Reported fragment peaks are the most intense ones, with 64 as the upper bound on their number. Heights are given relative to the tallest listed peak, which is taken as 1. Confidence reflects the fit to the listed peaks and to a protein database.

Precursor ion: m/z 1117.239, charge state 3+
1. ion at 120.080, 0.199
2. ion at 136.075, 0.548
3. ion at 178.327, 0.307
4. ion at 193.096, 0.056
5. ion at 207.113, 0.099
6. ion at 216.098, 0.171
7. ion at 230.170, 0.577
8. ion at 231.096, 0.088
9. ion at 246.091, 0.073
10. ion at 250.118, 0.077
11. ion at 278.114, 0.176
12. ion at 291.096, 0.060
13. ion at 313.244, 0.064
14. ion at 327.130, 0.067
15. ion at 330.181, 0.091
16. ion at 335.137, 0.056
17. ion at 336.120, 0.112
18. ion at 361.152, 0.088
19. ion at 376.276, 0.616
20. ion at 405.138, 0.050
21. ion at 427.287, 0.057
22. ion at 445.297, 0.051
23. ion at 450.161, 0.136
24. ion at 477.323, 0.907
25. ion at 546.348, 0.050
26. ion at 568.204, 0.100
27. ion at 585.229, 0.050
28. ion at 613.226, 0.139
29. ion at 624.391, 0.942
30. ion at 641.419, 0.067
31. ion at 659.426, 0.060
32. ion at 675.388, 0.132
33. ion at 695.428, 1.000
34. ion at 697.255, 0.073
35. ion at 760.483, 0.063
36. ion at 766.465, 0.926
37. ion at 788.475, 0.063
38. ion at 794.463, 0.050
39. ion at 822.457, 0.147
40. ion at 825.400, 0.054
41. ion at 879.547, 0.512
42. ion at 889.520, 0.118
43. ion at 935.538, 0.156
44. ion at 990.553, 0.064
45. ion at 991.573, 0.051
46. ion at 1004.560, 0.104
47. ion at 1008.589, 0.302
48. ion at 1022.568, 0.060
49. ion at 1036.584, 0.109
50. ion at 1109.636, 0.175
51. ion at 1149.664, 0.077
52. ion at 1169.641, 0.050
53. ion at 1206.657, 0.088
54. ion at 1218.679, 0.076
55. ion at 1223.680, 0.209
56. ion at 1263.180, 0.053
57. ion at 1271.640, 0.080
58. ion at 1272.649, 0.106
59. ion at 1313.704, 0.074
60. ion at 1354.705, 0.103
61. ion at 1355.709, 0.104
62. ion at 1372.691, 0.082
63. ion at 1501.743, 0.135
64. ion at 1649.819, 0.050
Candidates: {"DGYNYTLSK(tmt)TEFLSFMNTELAAFTK(tmt)": "near certain"}
Monoisotopic mass: 3348.6994 Da; Backbone bonds with an ion: 15 of 24; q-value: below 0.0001; Organism: Homo sapiens; Precursor neutral mass: 3348.695 Da
Peak identities: 695.428 = y_4 | 624.391 = y_3 | 766.465 = y_5 | 477.323 = y_2 | 376.276 = y_1 | 230.170 = whole tag | 136.075 = imm(Y) | 879.547 = y_6 | 1008.589 = y_7 | 1223.680 = y_9 | 120.080 = imm(F) | 278.114 = internal YN | 1109.636 = y_8 | 216.098 = internal NT | 613.226 = b_5 | 450.161 = b_4 | 1501.743 = b_11 | 675.388 = internal SK(tmt)TE | 336.120 = b_3 | 1272.649 = b_9 iso1 | 1206.657 = y_9-NH3 | 231.096 = internal TE | 1372.691 = b_10 | 1271.640 = b_9 | 250.118 = internal YN-CO | 246.091 = internal MN | 659.426 = internal TLSK(tmt) | 427.287 = internal SK(tmt)-H2O | 335.137 = internal GYN | 991.573 = y_7-NH3 | 445.297 = internal SK(tmt) | 585.229 = a_5 | 546.348 = internal SK(tmt)T

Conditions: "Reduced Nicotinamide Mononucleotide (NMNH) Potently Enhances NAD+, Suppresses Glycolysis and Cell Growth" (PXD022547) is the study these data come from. The biological material was derived from Homo sapiens. Sample details: material: cultured cells. Protein cleavage by trypsin. Spectra were acquired by HCD fragmentation; the instrument was Orbitrap Fusion Lumos.